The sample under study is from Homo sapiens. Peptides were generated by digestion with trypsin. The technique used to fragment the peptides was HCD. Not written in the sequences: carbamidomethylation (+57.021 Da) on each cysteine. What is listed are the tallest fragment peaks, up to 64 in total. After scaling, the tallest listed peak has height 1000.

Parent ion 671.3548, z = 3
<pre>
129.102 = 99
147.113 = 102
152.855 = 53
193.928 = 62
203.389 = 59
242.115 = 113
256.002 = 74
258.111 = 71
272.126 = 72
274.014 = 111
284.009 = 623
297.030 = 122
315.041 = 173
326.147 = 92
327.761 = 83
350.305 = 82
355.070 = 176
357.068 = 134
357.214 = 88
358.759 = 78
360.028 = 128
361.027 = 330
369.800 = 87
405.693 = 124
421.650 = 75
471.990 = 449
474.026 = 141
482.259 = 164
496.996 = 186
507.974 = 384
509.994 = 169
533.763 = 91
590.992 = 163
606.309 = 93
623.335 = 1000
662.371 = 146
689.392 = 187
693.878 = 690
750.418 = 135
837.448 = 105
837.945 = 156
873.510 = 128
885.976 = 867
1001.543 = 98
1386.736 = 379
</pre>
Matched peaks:
147.113	y1+ +K
689.392	y6+
873.510	y8+ +AL
1386.736	y13+
693.878	y13++
750.418	y14++ +I
837.448	y16++ +SS
885.976	y17++ +P
623.335	y18+++ +P
242.115	b3+ +SGP
129.102	y1-H2O+
272.126	int. PSS
482.259	int. PPSSI
837.945	y16++ isotope
What it could be:
#1 SGPPSSIPSNSQALGDRLTK [0.90]
PTMs: none
Chemical formula: C84H142N26O31
Mass error: +4.5 ppm
Explained intensity: 47%
Bonds covered: 8 of 19
Protein match: IQ domain-containing protein C (IQCC, Q4KMZ1)
Location: 281-300